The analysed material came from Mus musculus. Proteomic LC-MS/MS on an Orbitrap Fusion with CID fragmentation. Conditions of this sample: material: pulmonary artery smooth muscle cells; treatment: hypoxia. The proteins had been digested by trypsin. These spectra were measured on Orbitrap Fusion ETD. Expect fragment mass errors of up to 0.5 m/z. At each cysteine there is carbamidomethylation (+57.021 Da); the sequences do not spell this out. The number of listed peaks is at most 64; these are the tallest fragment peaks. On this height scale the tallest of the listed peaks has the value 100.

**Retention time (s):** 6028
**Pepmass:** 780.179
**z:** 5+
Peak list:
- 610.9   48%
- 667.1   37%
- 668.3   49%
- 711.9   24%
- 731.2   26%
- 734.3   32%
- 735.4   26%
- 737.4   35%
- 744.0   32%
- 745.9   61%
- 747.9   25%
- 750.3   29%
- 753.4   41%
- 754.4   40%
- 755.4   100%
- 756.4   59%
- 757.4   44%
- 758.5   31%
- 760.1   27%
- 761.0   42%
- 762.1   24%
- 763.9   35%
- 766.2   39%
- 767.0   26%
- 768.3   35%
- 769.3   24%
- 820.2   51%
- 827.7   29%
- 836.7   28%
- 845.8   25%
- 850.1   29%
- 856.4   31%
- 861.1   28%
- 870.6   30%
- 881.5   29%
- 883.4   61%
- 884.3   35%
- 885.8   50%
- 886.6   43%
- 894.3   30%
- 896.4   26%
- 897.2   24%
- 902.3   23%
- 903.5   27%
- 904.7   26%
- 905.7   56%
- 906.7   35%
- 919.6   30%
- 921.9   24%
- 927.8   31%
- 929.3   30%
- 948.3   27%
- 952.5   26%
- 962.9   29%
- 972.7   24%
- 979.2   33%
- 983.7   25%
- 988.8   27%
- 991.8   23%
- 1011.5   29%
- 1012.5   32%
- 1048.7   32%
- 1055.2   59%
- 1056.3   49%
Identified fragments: 668.3 (y6); 755.4 (y7); 883.4 (y8); 1011.5 (y10); 1055.2 (y18++); 820.2 (b7); 756.4 (y7 13C); 884.3 (y8 13C)
Likeliest peptide: DLDKANYLSQALQAGTVWINCYDVFGAQSPFGGYK
Assignment confidence: fairly high
Other contenders: none
Mods: only the fixed ones
Calculated mass: 3895.8516 Da
Cleavages seen: 6 of 34
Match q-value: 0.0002
Protein: Aldehyde dehydrogenase, mitochondrial (Aldh2, P47738)
Residues: 454-488
Taxon: Mus musculus
Residues whose order the peaks leave open: D1-Y7, L8-V17, W18-F25, G26-A27, P30-K35